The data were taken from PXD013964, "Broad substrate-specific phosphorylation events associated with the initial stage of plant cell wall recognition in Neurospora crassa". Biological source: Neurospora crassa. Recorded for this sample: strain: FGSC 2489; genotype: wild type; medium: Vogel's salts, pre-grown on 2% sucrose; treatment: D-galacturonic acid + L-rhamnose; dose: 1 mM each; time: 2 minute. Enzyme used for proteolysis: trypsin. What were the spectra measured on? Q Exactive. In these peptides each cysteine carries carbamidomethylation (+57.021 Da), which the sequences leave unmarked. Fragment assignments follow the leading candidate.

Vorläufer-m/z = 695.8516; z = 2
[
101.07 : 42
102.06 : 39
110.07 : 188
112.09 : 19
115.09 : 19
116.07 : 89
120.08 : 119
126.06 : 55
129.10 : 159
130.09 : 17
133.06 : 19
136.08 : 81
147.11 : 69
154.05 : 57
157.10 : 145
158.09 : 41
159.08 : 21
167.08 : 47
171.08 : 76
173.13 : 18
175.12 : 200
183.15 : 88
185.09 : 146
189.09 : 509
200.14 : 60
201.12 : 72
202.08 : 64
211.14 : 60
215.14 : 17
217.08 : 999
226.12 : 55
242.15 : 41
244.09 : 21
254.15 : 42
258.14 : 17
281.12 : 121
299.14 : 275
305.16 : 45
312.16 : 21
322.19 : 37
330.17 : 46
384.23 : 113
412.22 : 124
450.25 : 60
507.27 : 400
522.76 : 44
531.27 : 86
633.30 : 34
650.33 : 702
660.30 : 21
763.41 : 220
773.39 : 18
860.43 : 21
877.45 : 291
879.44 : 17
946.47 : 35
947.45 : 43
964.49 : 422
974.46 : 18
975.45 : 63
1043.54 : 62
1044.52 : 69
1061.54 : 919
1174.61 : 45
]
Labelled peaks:
175.12	y1 +R
322.19	y2 +F
450.25	y4 +GA
507.27	y5 +G
650.33	y6 +E[+14.0157]
763.41	y7 +I
877.45	y8 +N
964.49	y9 +S
1061.54	y10 +P
531.27	y10++
217.08	b2 +SE
330.17	b3 +L
158.09	y1-NH3
305.16	y2-NH3
633.30	y6-NH3
860.43	y8-NH3
946.47	y9-H2O
1043.54	y10-H2O
1044.52	y10-NH3
522.76	y10-NH3++
312.16	b3-H2O
189.09	a2
157.10	int. PS-CO
167.08	int. PS-H2O
183.15	int. LP-CO
185.09	int. PS
202.08	int. SN
211.14	int. LP
281.12	int. PSN-H2O
299.14	int. PSN
412.22	int. LPSN
102.06	E immonium
112.09	R-NH3 immonium
120.08	F immonium
Peptide matches:
* SELPSNIE[+14.0157]GGAFR (90%)
Mods: methylation on E8
Elemental formula: C60H95N17O21
Precursor error: -0.1 ppm
Bond coverage: 10 of 12
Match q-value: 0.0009
Protein: 60S ribosomal protein L13 (un-25, Q7S709)
Species: Neurospora crassa
Measured neutral mass: 1389.689 Da